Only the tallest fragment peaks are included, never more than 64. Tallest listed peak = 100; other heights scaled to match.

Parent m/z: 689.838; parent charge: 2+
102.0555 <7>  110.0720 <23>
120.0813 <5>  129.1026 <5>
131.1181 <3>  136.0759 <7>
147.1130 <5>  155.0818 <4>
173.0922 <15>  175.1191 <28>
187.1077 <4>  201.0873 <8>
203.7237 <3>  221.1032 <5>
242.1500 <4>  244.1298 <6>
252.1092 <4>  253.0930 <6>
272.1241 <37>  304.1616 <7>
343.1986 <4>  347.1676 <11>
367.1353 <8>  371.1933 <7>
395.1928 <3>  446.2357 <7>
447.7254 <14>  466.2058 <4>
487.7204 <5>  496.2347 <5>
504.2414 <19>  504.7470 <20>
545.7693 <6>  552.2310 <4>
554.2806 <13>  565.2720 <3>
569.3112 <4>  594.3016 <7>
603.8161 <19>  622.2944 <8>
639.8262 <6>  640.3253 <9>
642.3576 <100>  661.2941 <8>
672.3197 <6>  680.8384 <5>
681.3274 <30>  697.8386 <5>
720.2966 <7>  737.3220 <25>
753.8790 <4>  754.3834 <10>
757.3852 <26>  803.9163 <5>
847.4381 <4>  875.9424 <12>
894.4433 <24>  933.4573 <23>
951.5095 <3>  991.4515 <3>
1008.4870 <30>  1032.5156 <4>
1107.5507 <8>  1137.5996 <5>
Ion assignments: 110.0720 H immonium, 175.1191 y1, 244.1298 a3, 252.1092 NH internal, 253.0930 HD internal, 272.1241 b3, 343.1986 a4, 347.1676 y3, 367.1353 NHD internal, 371.1933 b4, 446.2357 y4, 447.7254 y8²⁺, 466.2058 VNHD internal, 496.2347 y9-NH3²⁺, 504.7470 y9²⁺, 545.7693 y10-NH3²⁺, 554.2806 y10²⁺, 594.3016 a6, 603.8161 y11²⁺, 622.2944 b6, 642.3576 y6, 680.8384 precursor-H2O²⁺, 681.3274 precursor-NH3²⁺, 720.2966 b7-NH3, 737.3220 b7, 757.3852 y7, 894.4433 y8, 991.4515 y9-NH3, 1008.4870 y9, 1032.5156 b10, 1107.5507 y10
Likeliest peptide: GDVVNHDPVVGDR
ID confidence: secure
Not ruled out: none
Modified residues: none; Calculated mass: 1377.6637 Da; Share of listed intensity explained: 69%; Bond coverage: 9 of 12; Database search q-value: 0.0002; Residues whose order the peaks leave open: G1-D2, P8-V9, G11-D12

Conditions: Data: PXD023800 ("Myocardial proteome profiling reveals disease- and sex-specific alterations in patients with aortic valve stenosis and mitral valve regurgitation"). Sample source (organism): Homo sapiens. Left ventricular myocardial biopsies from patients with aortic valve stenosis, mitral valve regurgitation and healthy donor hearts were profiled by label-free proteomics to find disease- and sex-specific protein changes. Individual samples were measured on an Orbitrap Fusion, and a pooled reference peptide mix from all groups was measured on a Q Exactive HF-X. Sample details: run type: pooled QC; method: Q Exactive HF-X, label-free data-dependent acquisition, unfractionated. Proteins were proteolysed with trypsin. Dissociation method: HCD.